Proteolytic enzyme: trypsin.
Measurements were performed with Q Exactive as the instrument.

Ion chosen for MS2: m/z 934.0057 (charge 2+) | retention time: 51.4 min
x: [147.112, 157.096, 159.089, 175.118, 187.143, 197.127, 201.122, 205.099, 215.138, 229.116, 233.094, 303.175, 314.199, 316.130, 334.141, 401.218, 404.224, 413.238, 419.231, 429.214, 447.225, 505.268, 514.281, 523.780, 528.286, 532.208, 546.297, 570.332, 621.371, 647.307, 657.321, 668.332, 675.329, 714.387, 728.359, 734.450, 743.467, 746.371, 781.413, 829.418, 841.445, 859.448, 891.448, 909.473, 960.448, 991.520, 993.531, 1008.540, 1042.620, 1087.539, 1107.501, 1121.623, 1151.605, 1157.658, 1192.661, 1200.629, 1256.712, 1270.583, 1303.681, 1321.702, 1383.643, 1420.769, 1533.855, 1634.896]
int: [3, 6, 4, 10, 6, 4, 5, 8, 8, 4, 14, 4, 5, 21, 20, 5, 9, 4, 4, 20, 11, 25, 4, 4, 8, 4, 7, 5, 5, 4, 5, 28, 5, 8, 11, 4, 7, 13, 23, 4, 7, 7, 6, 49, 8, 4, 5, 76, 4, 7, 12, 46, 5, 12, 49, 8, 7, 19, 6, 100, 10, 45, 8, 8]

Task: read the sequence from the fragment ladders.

The precursor appears at m/z 934.0057 with charge 2+; its neutral mass is 1865.997 Da.

y ions read from the C-terminal end; the starting point is water plus a proton (19.018):
y1 175.118: +156.100 = R
y2 303.175: +128.057 = Q
y3 404.224: +101.049 = T
y4 505.268: +101.044 = T
y5 668.332: +163.064 = Y
y6 781.413: +113.081 = L/I
y7 909.473: +128.060 = Q
y8 1008.540: +99.067 = V
y9 1121.623: +113.083 = L/I
y10 1192.661: +71.038 = A
y11 1321.702: +129.041 = E
y12 1420.769: +99.067 = V
y13 1533.855: +113.086 = L/I
y14 1634.896: +101.041 = T
MH+ - last y ion: 232.11 = perhaps M + T (order unknown)

The b series is read from the N-terminus and starts from a proton (1.007):
b2 233.094: +232.087 = perhaps M + T (order unknown)
b3 334.141: +101.047 = T
b4 447.225: +113.084 = L/I
b5 546.297: +99.072 = V
b6 675.329: +129.032 = E
b7 746.371: +71.042 = A
b8 859.448: +113.077 = L/I

The steps fix [gap 232.087]TLVEALVQLYTTQR, where a mass stands for residues that they leave open. L stands for leucine or isoleucine, which have the same mass.

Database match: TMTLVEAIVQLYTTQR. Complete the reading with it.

232.087: TM, 232.088 by calculation
Peptide mass: 1865.992 Da (calculated).

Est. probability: 0.99
Fragment annotation: 175.118 (y1) | 187.143 (TL-CO internal) | 197.127 (TL-H2O internal) | 201.122 (VE-CO internal) | 205.099 (a2) | 215.138 (TL internal) | 229.116 (VE internal) | 233.094 (b2) | 303.175 (y2) | 316.130 (b3-H2O) | 334.141 (b3) | 404.224 (y3) | 413.238 (LVEA internal) | 419.231 (a4) | 429.214 (b4-H2O) | 447.225 (b4) | 505.268 (y4) | 528.286 (b5-H2O) | 546.297 (b5) | 657.321 (b6-H2O) | 668.332 (y5) | 675.329 (b6) | 728.359 (b7-H2O) | 746.371 (b7) | 781.413 (y6) | 841.445 (b8-H2O) | 859.448 (b8) | 909.473 (y7) | 991.520 (y8-NH3) | 1008.540 (y8) | 1121.623 (y9) | 1192.661 (y10) | 1303.681 (y11-H2O) | 1321.702 (y11) | 1420.769 (y12) | 1533.855 (y13) | 1634.896 (y14)